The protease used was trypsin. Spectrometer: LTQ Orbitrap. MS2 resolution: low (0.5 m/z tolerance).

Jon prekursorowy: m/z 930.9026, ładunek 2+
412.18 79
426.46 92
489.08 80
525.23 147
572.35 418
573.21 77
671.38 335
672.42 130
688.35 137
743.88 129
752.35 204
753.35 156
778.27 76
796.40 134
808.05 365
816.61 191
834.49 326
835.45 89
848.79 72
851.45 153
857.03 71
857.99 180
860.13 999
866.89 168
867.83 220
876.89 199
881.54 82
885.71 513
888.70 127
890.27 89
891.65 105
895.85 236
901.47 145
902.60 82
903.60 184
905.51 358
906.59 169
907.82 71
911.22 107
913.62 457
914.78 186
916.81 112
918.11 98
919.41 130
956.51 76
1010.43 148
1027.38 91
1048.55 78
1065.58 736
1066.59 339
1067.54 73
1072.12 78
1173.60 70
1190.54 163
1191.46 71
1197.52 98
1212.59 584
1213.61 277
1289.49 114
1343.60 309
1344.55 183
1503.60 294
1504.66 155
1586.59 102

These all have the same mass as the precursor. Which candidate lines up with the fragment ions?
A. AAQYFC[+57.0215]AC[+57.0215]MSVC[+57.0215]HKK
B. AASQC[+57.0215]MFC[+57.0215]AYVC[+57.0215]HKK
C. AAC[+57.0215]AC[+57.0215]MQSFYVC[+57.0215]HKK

B fits best.

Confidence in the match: 99%
Ions assigned: 412.18 (y3) | 572.35 (y4) | 573.21 (y4 M+1) | 671.38 (y5) | 672.42 (y5 M+1) | 752.35 (y11++) | 778.27 (b7-H2O) | 796.40 (b7) | 816.61 (y12++) | 834.49 (y6) | 835.45 (y6 M+1) | 857.99 (b14++) | 860.13 (y13++) | 905.51 (y7) | 906.59 (y7 M+1) | 956.51 (b8) | 1010.43 (b9-NH3) | 1027.38 (b9) | 1048.55 (y8-NH3) | 1065.58 (y8) | 1066.59 (y8 M+1) | 1173.60 (b10-NH3) | 1190.54 (b10) | 1191.46 (b10 M+1) | 1212.59 (y9) | 1213.61 (y9 M+1) | 1289.49 (b11) | 1343.60 (y10) | 1344.55 (y10 M+1) | 1503.60 (y11) | 1504.66 (y11 M+1) | 1586.59 (b13)